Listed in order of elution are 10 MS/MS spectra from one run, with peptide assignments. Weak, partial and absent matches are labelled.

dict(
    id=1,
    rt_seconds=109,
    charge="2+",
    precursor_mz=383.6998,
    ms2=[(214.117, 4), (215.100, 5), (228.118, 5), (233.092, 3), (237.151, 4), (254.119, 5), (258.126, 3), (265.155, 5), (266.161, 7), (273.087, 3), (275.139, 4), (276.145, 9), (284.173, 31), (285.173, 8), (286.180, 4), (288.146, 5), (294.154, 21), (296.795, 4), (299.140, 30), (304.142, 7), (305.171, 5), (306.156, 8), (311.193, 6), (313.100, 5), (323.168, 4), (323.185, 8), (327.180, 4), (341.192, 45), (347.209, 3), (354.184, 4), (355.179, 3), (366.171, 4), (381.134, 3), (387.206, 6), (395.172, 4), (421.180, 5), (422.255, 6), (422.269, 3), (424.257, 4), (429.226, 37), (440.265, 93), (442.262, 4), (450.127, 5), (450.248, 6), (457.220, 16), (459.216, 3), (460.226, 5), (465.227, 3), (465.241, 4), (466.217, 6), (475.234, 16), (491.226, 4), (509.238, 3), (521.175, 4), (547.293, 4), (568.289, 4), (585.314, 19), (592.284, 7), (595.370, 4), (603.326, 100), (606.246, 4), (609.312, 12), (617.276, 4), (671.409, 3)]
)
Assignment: no peptide assigned

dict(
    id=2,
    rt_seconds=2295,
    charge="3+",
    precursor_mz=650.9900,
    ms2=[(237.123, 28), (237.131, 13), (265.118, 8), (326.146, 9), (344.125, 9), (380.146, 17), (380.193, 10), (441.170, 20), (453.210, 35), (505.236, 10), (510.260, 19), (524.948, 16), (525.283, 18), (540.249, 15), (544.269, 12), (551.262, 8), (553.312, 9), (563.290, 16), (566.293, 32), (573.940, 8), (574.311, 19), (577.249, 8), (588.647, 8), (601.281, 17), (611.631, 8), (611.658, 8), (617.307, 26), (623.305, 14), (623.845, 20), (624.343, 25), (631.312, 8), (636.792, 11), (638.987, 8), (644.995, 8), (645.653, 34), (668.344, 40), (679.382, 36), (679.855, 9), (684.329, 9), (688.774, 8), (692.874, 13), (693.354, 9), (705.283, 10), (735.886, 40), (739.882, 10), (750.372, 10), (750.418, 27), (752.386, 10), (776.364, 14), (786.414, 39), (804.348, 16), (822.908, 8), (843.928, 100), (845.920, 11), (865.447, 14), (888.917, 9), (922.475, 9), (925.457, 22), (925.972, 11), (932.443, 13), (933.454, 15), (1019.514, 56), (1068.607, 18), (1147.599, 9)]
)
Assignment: unidentified

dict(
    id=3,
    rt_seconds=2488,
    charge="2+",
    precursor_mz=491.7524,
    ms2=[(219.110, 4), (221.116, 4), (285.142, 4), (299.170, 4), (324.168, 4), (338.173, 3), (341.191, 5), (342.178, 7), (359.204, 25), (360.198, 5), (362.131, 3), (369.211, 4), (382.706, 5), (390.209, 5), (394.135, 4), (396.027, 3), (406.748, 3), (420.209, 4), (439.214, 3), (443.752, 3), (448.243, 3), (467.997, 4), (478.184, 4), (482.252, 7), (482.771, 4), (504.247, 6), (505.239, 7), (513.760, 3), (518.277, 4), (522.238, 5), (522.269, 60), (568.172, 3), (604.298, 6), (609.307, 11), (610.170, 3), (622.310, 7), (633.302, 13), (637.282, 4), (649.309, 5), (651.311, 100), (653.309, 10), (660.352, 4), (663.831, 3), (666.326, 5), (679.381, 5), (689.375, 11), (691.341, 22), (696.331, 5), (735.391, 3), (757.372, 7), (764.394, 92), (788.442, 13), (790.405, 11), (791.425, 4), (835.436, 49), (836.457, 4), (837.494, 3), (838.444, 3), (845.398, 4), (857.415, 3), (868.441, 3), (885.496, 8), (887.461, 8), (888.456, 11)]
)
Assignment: FAIEYPSR, high, 95%
Assignments: 219.110: b(2); 341.191: y(3)-H2O; 342.178: y(3)-NH3; 359.204: y(3); 505.239: y(4)-NH3; 522.269: y(4); 633.302: y(5)-H2O; 651.311: y(5); 764.394: y(6); 835.436: y(7)

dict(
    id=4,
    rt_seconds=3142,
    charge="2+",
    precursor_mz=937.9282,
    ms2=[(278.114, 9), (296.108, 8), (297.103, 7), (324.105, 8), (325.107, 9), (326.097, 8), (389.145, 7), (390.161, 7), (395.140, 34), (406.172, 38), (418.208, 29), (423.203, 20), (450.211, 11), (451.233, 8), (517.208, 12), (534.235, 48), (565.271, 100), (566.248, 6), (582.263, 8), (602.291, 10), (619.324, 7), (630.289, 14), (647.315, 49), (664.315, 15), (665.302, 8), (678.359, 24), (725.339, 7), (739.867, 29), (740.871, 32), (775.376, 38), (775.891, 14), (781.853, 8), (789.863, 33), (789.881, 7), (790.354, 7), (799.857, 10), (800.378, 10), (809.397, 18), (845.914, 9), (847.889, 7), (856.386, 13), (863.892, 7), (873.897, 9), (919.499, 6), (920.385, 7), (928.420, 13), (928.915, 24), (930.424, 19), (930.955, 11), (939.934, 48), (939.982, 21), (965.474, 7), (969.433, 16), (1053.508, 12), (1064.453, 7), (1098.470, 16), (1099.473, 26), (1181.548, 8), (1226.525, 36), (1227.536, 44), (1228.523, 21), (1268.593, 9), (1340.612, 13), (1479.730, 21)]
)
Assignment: YNQQIQEC[Carbamidomethyl]M[Oxidation]VFENR, moderate, 80%
Assignments: 278.114: b(2); 389.145: b(3)-NH3; 406.172: b(3); 418.208: y(3); 517.208: b(4)-NH3; 534.235: b(4); 565.271: y(4); 619.324: a(5); 630.289: b(5)-NH3; 647.315: b(5); 775.376: b(6); 790.354: y(12)-H2O++; 856.386: y(13)++; 928.915: precursor-H2O++; 1064.453: b(8); 1228.523: y(9)

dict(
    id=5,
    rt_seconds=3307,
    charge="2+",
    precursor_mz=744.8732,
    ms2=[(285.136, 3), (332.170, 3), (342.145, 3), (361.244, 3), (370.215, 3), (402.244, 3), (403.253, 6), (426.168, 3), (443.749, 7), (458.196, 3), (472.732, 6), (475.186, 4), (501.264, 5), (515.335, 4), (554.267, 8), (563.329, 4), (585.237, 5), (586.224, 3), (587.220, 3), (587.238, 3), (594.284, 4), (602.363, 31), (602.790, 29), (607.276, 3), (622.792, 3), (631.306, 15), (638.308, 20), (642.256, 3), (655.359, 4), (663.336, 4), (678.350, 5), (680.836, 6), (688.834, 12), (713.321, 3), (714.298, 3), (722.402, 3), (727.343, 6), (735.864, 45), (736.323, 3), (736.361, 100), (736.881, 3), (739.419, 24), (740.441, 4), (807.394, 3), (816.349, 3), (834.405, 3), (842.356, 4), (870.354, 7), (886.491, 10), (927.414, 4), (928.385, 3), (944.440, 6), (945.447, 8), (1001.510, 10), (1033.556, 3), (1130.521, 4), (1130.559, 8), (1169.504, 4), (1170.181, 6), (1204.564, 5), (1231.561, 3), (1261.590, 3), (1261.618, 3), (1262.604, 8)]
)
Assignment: unassigned

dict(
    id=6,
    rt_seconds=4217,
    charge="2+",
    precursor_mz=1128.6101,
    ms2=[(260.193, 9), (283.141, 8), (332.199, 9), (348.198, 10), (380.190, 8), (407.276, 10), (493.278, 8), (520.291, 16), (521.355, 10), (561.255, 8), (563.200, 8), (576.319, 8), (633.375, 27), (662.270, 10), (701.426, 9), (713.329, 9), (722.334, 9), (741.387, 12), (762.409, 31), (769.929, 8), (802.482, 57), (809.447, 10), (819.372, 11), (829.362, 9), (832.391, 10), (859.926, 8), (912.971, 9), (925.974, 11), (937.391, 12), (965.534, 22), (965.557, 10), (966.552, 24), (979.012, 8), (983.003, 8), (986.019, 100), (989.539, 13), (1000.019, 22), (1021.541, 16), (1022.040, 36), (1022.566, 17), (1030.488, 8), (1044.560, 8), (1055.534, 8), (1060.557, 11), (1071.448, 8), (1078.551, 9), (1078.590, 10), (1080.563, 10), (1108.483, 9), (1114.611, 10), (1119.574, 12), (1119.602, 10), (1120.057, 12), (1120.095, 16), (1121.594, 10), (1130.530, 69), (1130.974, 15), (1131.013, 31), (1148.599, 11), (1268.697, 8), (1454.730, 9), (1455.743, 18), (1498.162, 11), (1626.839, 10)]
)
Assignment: not identified

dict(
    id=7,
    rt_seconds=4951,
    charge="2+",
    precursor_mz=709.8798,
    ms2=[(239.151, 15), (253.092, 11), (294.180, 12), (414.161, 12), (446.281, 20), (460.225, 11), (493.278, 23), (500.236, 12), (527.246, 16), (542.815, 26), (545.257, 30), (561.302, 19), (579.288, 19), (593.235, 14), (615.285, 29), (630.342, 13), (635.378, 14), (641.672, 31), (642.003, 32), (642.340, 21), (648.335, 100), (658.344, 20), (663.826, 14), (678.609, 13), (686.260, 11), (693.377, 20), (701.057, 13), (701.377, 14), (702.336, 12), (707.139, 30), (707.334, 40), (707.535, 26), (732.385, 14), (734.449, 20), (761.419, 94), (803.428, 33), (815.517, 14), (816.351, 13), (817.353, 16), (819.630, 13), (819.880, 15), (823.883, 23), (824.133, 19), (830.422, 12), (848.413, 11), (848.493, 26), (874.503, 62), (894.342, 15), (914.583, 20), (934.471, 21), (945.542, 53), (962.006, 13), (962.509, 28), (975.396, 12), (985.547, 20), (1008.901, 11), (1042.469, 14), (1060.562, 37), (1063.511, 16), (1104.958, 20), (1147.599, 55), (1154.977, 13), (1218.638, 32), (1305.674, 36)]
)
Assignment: no reliable match

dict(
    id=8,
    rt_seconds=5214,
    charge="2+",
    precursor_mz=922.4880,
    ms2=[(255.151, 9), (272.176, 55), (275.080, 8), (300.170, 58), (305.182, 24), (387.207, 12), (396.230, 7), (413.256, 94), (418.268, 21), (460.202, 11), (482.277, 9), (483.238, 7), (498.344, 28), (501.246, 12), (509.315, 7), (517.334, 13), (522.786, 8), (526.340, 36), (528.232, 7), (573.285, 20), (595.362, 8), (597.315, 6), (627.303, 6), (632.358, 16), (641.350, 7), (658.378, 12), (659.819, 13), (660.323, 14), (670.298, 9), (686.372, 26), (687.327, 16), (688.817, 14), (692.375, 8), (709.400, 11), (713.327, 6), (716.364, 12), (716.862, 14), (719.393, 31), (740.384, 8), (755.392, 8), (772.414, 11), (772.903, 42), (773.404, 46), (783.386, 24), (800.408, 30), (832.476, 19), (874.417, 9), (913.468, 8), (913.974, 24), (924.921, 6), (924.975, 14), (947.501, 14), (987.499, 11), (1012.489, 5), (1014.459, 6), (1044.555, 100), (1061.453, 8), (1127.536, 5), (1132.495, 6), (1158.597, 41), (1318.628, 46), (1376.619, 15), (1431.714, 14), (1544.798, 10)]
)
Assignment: not identified

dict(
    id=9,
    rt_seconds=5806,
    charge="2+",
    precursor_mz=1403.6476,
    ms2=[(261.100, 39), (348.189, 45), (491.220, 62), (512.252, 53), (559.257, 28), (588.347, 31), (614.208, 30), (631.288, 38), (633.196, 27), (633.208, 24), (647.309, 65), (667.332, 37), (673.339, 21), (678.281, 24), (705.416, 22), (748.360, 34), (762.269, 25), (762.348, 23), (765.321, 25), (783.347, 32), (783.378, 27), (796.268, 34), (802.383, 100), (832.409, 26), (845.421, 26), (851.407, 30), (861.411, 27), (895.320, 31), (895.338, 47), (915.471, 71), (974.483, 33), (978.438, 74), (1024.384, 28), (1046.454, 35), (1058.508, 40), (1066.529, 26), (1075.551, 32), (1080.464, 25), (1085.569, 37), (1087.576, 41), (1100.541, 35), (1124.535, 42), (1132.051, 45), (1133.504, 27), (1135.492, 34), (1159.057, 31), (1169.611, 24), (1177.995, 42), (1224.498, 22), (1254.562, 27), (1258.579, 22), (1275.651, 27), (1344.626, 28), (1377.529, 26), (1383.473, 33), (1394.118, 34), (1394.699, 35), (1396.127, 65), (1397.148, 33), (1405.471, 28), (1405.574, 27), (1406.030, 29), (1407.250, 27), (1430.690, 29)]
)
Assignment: unidentified

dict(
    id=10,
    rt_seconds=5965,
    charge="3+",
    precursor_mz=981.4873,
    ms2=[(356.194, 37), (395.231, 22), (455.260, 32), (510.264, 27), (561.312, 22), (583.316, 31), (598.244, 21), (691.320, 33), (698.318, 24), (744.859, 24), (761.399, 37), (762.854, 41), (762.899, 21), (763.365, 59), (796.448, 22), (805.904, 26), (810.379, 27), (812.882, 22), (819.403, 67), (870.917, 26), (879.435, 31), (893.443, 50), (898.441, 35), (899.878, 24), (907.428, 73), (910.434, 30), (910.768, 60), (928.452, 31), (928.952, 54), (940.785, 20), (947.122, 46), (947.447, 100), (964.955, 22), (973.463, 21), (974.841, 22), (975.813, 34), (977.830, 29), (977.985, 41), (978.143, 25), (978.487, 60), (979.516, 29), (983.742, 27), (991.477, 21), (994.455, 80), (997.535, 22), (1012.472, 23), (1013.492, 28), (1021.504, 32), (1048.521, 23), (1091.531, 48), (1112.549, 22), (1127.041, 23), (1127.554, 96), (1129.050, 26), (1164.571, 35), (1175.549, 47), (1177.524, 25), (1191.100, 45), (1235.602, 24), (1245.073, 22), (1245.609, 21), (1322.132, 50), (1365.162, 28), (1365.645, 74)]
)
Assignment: no confident match

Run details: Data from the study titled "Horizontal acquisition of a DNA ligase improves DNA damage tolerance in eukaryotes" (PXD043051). Sample source (organism): Adineta vaga. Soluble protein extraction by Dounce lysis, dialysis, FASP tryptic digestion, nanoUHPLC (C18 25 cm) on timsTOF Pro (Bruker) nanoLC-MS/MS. Sample details: material: whole animal soluble protein extract. Proteins were proteolysed with trypsin. Instrument = timsTOF Pro.